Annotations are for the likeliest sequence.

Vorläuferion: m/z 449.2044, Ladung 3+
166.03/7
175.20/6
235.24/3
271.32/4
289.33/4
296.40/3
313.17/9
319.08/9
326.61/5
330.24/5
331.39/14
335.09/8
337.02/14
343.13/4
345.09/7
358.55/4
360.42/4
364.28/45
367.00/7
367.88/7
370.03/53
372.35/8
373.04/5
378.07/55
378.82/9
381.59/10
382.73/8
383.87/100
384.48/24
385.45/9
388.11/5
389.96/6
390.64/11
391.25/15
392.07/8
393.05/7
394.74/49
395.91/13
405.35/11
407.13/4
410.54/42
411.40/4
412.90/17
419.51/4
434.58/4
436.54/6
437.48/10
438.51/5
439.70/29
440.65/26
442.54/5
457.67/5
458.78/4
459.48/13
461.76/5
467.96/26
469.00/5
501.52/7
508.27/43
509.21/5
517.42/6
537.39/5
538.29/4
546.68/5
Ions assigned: 175.20: y1 | 331.39: y2 | 391.25: y6^2+ | 459.48: y3 or b10-H3PO4^2+ | 508.27: b10^2+
Interpretation: S(+79.97)GADGPPQPQRR
Posterior probability: 98%
Modified residues: phosphorylation on S1
Error: -1.6 ppm
Intensity explained: 11%
Bond coverage: 3 of 11
Stretches of unproven order: S1-P6, P7-Q10

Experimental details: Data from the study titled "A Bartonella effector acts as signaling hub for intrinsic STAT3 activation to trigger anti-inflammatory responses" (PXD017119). The sample comes from Mus musculus. Sample conditions: strain: JAWS II; extract: TiO2 phosphopeptide enrichment. The mass spectrometer used for acquisition was LTQ Orbitrap Elite. MS2 resolution: low (0.5 m/z tolerance).